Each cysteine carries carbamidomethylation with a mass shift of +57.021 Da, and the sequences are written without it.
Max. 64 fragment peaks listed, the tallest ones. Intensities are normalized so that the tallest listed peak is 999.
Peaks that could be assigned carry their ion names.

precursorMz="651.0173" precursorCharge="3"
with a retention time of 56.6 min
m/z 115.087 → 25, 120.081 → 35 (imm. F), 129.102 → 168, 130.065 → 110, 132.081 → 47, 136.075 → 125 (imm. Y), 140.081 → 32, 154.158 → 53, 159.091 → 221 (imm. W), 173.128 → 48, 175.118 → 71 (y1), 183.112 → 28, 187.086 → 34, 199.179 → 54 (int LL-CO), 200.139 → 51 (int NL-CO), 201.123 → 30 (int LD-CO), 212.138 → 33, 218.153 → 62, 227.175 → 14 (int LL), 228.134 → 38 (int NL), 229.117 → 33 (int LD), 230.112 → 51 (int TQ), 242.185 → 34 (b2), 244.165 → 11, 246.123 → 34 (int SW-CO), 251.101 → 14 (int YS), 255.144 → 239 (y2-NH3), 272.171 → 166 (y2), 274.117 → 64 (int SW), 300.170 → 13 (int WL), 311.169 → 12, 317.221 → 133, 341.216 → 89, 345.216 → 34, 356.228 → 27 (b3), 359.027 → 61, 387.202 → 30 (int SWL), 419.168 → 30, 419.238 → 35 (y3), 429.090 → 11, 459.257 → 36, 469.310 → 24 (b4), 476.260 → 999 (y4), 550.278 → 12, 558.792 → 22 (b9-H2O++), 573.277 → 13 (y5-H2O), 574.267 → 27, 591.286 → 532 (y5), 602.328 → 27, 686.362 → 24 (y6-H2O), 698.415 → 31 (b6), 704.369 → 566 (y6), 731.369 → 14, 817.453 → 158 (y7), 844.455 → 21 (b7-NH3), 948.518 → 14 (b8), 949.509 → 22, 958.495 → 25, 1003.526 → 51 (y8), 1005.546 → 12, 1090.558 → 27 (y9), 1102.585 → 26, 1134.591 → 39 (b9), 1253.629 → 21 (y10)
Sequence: LKNLTQYSWLLDGFPR (prob. 99%)
Monoisotopic mass: 1950.0363 Da | Precursor error: -3.2 ppm | Protein match: GTP:AMP phosphotransferase AK3, mitochondrial (AK3, Q9UIJ7) | Taxon: Homo sapiens

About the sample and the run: Sample organism: Homo sapiens. Peptides were fragmented with HCD.